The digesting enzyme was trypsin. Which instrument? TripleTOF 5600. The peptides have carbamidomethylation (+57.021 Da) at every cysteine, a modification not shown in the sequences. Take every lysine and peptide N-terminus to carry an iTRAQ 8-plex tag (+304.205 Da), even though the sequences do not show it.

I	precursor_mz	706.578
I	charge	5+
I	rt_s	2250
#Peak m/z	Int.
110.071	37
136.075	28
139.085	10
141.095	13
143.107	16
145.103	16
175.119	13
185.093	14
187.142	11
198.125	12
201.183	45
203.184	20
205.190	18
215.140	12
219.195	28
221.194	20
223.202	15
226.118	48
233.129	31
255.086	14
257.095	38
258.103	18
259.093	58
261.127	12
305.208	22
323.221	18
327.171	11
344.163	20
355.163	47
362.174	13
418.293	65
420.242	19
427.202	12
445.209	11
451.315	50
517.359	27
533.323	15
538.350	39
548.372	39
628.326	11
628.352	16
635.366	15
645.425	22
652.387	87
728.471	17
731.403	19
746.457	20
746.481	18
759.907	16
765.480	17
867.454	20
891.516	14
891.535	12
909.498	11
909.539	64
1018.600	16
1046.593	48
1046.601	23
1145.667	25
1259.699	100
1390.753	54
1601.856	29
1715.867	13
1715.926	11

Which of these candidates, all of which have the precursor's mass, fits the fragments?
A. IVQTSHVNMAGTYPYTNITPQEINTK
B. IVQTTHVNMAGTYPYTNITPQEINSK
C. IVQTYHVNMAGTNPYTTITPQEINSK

C
b and y ion matches: 6 for A, 8 for B and 16 for C.

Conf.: 0.99
Fragment ions: b8+ (1259.699), y3+ (652.387), b1+ (418.293), b5+ (909.539), b9+ (1390.753), y1+ (451.315), internal-PQ (226.118), b6+ (1046.593), internal-PQE (355.163), y2+ (538.350), imm H (110.071), b12-H2O+ (1601.856), imm Y (136.075), b2+ (517.359), b7+ (1145.667), b3+ (645.425), b13++ (867.454), internal-PYT-H2O (344.163), b10++ (731.403), b4+ (746.481), b4-H2O+ (728.471), y4+ (765.480), a6+ (1018.600), b11++ (759.907), y3-NH3+ (635.366), b5-H2O+ (891.516), internal-PYT (362.174), b13-H2O+ (1715.867), internal-PQ-CO (198.125), internal-TI (215.140)